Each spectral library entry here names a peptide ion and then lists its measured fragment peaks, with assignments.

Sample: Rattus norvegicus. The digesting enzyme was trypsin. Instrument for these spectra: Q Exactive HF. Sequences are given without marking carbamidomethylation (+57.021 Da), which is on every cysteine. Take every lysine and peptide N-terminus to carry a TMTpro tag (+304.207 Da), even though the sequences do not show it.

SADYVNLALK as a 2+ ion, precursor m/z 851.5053
MZ 110.071, intensity 6
MZ 120.081, intensity 3
MZ 136.076, intensity 3, annotation Y immonium
MZ 138.055, intensity 4
MZ 179.170, intensity 3
MZ 204.087, intensity 3
MZ 230.170, intensity 13
MZ 232.177, intensity 4
MZ 233.180, intensity 10
MZ 305.215, intensity 14, annotation cleaved tag
MZ 323.225, intensity 10
MZ 364.252, intensity 2, annotation a(1)
MZ 388.289, intensity 5
MZ 392.247, intensity 11, annotation b(1)
MZ 406.262, intensity 7
MZ 442.273, intensity 4
MZ 451.320, intensity 35, annotation y(1)
MZ 463.284, intensity 6, annotation b(2)
MZ 505.330, intensity 6
MZ 564.404, intensity 25, annotation y(2)
MZ 578.311, intensity 41, annotation b(3)
MZ 589.342, intensity 4
MZ 635.442, intensity 26, annotation y(3)
MZ 652.399, intensity 7
MZ 713.380, intensity 6, annotation a(4)
MZ 741.374, intensity 32, annotation b(4)
MZ 748.526, intensity 11, annotation y(4)
MZ 753.446, intensity 5
MZ 781.442, intensity 29
MZ 812.448, intensity 6, annotation a(5)
MZ 824.486, intensity 3
MZ 840.442, intensity 33, annotation b(5)
MZ 843.000, intensity 5, annotation p-NH3^2
MZ 862.568, intensity 22, annotation y(5)
MZ 926.491, intensity 4, annotation a(6)
MZ 954.486, intensity 19, annotation b(6)
MZ 955.487, intensity 24
MZ 961.638, intensity 4, annotation y(6)
MZ 962.641, intensity 5, annotation y(6) isotope
MZ 964.564, intensity 4
MZ 1039.574, intensity 7, annotation a(7)
MZ 1067.570, intensity 35, annotation b(7)
MZ 1110.611, intensity 2, annotation a(8)
MZ 1121.584, intensity 4, annotation b(8)-NH3
MZ 1125.703, intensity 12
MZ 1138.607, intensity 36, annotation b(8)
MZ 1223.699, intensity 2, annotation a(9)
MZ 1240.734, intensity 2
MZ 1251.692, intensity 16, annotation b(9)
MZ 1290.746, intensity 10
MZ 1310.772, intensity 3, annotation y(9)
MZ 1316.708, intensity 2
MZ 1398.799, intensity 5
MZ 1448.830, intensity 11
MZ 1470.833, intensity 6
MZ 1473.845, intensity 3
MZ 1476.826, intensity 9
MZ 1524.851, intensity 9
MZ 1527.860, intensity 8
MZ 1541.869, intensity 46
MZ 1545.882, intensity 65
MZ 1589.909, intensity 4
MZ 1665.830, intensity 4
MZ 1702.003, intensity 100, annotation p
Certainty: near certain

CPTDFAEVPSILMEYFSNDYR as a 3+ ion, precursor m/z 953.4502
MZ 120.081, intensity 67, annotation F immonium
MZ 136.076, intensity 8, annotation Y immonium
MZ 159.092, intensity 15
MZ 167.082, intensity 10, annotation internal-PS-H2O
MZ 169.134, intensity 11, annotation internal-VP-CO
MZ 175.119, intensity 13, annotation y(1)
MZ 183.149, intensity 12
MZ 185.092, intensity 14, annotation internal-PS
MZ 197.129, intensity 9, annotation internal-VP
MZ 201.087, intensity 10, annotation internal-AE
MZ 241.082, intensity 10
MZ 258.109, intensity 8
MZ 280.167, intensity 14, annotation internal-PSI-H2O
MZ 298.176, intensity 12, annotation internal-PSI
MZ 314.131, intensity 8
MZ 338.182, intensity 38, annotation y(2)
MZ 348.257, intensity 18
MZ 451.320, intensity 24
MZ 465.245, intensity 35, annotation b(1)
MZ 579.379, intensity 15
MZ 645.336, intensity 9, annotation b(3)-H2O
MZ 651.325, intensity 9
MZ 654.283, intensity 11, annotation y(5)
MZ 663.346, intensity 13, annotation b(3)
MZ 705.448, intensity 8
MZ 708.422, intensity 9
MZ 714.394, intensity 9
MZ 731.421, intensity 51
MZ 738.357, intensity 10
MZ 760.362, intensity 13, annotation b(4)-H2O
MZ 776.412, intensity 43
MZ 778.373, intensity 100, annotation b(4)
MZ 801.353, intensity 16, annotation y(6)
MZ 844.504, intensity 17
MZ 864.401, intensity 8
MZ 865.478, intensity 9
MZ 873.462, intensity 15
MZ 887.429, intensity 17
MZ 897.445, intensity 9, annotation a(5)
MZ 924.437, intensity 13
MZ 925.442, intensity 52, annotation b(5)
MZ 964.417, intensity 29, annotation y(7)
MZ 972.533, intensity 24
MZ 991.573, intensity 26
MZ 993.458, intensity 23
MZ 996.479, intensity 43, annotation b(6)
MZ 1011.468, intensity 25
MZ 1071.601, intensity 21
MZ 1078.607, intensity 25
MZ 1092.526, intensity 22
MZ 1093.456, intensity 25, annotation y(8)
MZ 1110.538, intensity 22
MZ 1125.522, intensity 83, annotation b(7)
MZ 1179.654, intensity 41
MZ 1197.570, intensity 14
MZ 1224.497, intensity 33, annotation y(9)
MZ 1224.593, intensity 41, annotation b(8)
MZ 1292.739, intensity 20
MZ 1337.583, intensity 33, annotation y(10)
MZ 1396.665, intensity 25
MZ 1453.687, intensity 16
MZ 1462.844, intensity 13
MZ 1537.699, intensity 8, annotation y(12)
MZ 1634.753, intensity 77, annotation y(13)
Certainty: near certain

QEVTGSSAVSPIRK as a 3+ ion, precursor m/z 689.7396
MZ 120.081, intensity 2
MZ 175.119, intensity 1
MZ 230.170, intensity 2
MZ 232.177, intensity 1
MZ 233.180, intensity 1
MZ 305.214, intensity 2, annotation cleaved tag
MZ 323.225, intensity 3
MZ 388.288, intensity 1
MZ 433.273, intensity 3, annotation b(1)
MZ 451.320, intensity 2, annotation y(1)
MZ 562.315, intensity 3, annotation b(2)
MZ 661.384, intensity 3, annotation b(3)
MZ 686.344, intensity 2
MZ 762.432, intensity 2, annotation b(4)
MZ 769.384, intensity 2
MZ 800.531, intensity 3, annotation y(4)-NH3
MZ 817.558, intensity 2, annotation y(4)
MZ 887.562, intensity 2, annotation y(5)-NH3
MZ 904.590, intensity 3, annotation y(5)
MZ 953.015, intensity 1
MZ 975.506, intensity 1, annotation b(7)-H2O
MZ 1003.660, intensity 1, annotation y(6)
MZ 1046.544, intensity 1, annotation b(8)-H2O
MZ 1051.642, intensity 1
MZ 1064.554, intensity 2, annotation b(8)
MZ 1074.695, intensity 1, annotation y(7)
MZ 1161.727, intensity 2, annotation y(8)
MZ 1163.624, intensity 1, annotation b(9)
MZ 1218.122, intensity 1
MZ 1246.693, intensity 1
MZ 1305.782, intensity 5, annotation y(10)
MZ 1345.764, intensity 2
MZ 1380.821, intensity 2
MZ 1406.829, intensity 8, annotation y(11)
MZ 1473.782, intensity 2
MZ 1476.796, intensity 2
MZ 1505.899, intensity 5, annotation y(12)
MZ 1616.900, intensity 1, annotation b(13)
MZ 1634.913, intensity 7
MZ 1634.941, intensity 2, annotation y(13)
MZ 1674.897, intensity 2
MZ 1679.908, intensity 1
MZ 1728.909, intensity 2
MZ 1733.927, intensity 1
MZ 1736.929, intensity 1
MZ 1743.940, intensity 1
MZ 1744.931, intensity 2
MZ 1746.931, intensity 10
MZ 1750.953, intensity 3
MZ 1751.947, intensity 5
MZ 1754.960, intensity 2
MZ 1755.956, intensity 3
MZ 1762.997, intensity 2
MZ 1774.925, intensity 2
MZ 1835.030, intensity 2
MZ 1837.038, intensity 3
MZ 1863.044, intensity 1
MZ 1876.047, intensity 1
MZ 1889.047, intensity 13
MZ 1907.070, intensity 100
MZ 1936.068, intensity 6
MZ 2049.187, intensity 2
MZ 2067.204, intensity 71, annotation p
MZ 2596.379, intensity 2
Certainty: near certain